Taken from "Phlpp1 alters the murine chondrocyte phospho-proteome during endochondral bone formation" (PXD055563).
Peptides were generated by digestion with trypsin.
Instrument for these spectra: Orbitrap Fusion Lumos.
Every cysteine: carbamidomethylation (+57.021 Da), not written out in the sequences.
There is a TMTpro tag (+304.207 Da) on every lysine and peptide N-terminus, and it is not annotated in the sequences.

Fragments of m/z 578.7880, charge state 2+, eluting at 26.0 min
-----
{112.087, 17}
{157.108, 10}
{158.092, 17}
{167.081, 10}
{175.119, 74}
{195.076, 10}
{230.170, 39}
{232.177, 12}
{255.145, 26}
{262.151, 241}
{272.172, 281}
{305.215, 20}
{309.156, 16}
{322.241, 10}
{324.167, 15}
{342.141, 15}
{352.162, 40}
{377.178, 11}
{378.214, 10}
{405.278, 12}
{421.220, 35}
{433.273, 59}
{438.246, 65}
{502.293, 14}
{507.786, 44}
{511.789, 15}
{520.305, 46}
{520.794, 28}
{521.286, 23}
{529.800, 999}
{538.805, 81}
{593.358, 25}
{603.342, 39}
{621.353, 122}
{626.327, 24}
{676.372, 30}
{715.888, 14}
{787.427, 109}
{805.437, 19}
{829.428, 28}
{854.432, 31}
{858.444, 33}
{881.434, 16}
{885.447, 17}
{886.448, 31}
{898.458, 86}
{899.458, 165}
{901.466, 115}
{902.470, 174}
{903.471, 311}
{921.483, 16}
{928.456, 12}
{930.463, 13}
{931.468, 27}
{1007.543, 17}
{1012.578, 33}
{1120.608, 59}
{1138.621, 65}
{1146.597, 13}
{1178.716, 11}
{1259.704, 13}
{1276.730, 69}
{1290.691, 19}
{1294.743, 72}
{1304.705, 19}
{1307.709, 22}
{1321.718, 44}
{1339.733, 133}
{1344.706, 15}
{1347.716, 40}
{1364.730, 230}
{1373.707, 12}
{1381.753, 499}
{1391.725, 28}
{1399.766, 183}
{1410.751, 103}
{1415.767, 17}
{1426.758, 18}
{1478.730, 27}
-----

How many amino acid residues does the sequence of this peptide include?
7 residues long.

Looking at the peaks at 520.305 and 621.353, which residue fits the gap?
The spacing comes out at 101.048. That corresponds to threonine (T), residue mass 101.048.

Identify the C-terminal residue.
Residue: arginine (R).

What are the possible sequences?
QSTPS[Phospho]PR
Reliability: 0.99

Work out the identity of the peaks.
ion	m/z
R-NH3 immonium	112.087
y1-H2O	157.108
y1-NH3	158.092
y1	175.119
y2-NH3	255.145
y2	272.172
whole tag	305.215
a1	405.278
b1	433.273
y4-H3PO4	438.246
b2-H2O	502.293
b2	520.305
precursor-H3PO4^2	529.800
a3	593.358
b3-H2O	603.342
b3	621.353
y6-H3PO4	626.327
b5-H3PO4	787.427